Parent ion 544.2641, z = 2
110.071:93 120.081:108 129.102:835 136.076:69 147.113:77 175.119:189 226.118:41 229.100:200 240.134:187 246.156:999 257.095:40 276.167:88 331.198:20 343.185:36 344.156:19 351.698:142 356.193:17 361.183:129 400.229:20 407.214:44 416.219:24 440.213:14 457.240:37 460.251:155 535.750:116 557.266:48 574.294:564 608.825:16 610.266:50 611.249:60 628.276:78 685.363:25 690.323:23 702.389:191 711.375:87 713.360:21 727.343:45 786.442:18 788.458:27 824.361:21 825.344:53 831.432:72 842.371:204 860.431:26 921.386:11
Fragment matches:
y(1): 175.119
y(2): 246.156
y(3): 361.183
y(4): 460.251
y(5): 574.294
y(6): 702.389
y(6)²⁺: 351.698
y(7): 831.432
y(7)²⁺: 416.219
b(2): 257.095
b(5): 628.276
b(6): 727.343
b(7): 842.371
y(3)-NH3: 344.156
y(5)-NH3: 557.266
y(6)-NH3: 685.363
y(6)-NH3²⁺: 343.185
y(7)-H2O²⁺: 407.214
b(5)-H2O: 610.266
b(5)-NH3: 611.249
b(7)-H2O: 824.361
b(7)-NH3: 825.344
a(2): 229.100
precursor-NH3²⁺: 535.750
int KNVD: 457.240
Interpretation: C[+39.9949]LEKNVDAR (0.75)
Neutral mass: 1086.514 Da

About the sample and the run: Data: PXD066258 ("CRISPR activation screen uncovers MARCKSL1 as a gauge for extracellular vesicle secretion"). Source organism: Homo sapiens. TurboID streptavidin pull-down gel bands; reduction, alkylation, in-gel trypsin digestion. The digesting enzyme was trypsin. Fragmentation: HCD.